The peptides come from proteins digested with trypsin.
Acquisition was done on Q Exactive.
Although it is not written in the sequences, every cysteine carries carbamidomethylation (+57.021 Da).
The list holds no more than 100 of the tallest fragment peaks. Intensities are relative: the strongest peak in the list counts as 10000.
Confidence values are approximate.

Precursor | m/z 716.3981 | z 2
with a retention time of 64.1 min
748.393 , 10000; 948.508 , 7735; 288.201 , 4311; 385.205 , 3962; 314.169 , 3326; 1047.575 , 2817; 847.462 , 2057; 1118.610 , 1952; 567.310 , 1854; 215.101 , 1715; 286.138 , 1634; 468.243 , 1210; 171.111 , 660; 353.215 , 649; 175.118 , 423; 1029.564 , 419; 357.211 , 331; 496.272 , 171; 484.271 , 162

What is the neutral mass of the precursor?
1430.782 Da, from (m/z − 1.00728) × 2.

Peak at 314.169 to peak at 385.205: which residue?
The spacing comes out at 71.036. That corresponds to alanine (A), residue mass 71.037.

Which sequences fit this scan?
- VDVAVTVPFTDLR	99%

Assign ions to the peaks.
y1 at 175.118 | y2 at 288.201 | y6 at 748.393 | y7 at 847.462 | y8 at 948.508 | y9 at 1047.575 | y10 at 1118.610 | b2 at 215.101 | b3 at 314.169 | b4 at 385.205 | b5 at 484.271 | b6-H2O at 567.310 | a4 at 357.211 | internal VA at 171.111 | internal DVA at 286.138